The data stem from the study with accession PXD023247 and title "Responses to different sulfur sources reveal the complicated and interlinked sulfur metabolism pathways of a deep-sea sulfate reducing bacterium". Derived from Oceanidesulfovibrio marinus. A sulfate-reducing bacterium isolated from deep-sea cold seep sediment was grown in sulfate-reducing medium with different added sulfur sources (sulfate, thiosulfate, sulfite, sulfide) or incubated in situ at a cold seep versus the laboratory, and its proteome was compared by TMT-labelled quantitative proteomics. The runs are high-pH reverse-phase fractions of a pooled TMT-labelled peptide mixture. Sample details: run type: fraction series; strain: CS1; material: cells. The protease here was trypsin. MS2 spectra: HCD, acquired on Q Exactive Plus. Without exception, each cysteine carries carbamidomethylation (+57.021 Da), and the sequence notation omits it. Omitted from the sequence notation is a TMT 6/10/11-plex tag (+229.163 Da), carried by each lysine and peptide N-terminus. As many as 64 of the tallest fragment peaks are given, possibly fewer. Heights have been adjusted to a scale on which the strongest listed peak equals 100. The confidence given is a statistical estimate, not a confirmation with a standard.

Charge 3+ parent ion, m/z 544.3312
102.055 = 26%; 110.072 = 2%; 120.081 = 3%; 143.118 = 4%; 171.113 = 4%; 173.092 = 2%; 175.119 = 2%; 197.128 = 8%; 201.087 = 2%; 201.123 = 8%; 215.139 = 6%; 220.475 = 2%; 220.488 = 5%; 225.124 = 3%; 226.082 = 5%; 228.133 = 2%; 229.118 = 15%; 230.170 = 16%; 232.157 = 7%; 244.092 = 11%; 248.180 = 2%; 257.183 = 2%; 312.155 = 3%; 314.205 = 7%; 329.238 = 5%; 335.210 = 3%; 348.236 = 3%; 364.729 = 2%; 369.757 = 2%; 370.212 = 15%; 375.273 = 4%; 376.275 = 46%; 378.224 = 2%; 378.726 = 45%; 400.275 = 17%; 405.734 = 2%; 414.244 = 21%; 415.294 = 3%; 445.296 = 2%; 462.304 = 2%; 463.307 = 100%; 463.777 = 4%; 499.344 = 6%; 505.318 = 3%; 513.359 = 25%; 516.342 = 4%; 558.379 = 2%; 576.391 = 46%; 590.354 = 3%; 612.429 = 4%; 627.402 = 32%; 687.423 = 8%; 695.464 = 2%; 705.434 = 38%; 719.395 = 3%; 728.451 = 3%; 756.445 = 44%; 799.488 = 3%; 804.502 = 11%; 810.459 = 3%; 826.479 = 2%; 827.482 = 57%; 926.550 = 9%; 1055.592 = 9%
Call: VAINEAVELSK (99%)
Modifications: only the fixed ones | Chemical formula: C67[13C]8H129N15[15N]2O22 | Monoisotopic mass: 1629.9707 Da | Explained intensity: 76% | Bonds covered: 10 of 10 | Organism: Oceanidesulfovibrio marinus | Measured neutral mass: 1629.972 Da | Stretches of unproven order: none
Peaks accounted for:
ion	m/z
y1+	376.275
y2+	463.307
y2++	232.157
y3+	576.391
y4+	705.434
y5+	804.502
b1+	329.238
b2+	400.275
b3+	513.359
b4+	627.402
b5+	756.445
b6+	827.482
b7+	926.550
b8+	1055.592
y2-H2O+	445.296
y3-H2O+	558.379
y4-H2O+	687.423
b6-NH3+	810.459
a5+	728.451
a6+	799.488
AV-CO internal	143.118
AV internal	171.113
EA-CO internal	173.092
EA internal	201.087
LS internal	201.123
NE-H2O internal	226.082
IN internal	228.133
VE internal	229.118
NE internal	244.092
immonium E	102.055
whole tag	230.170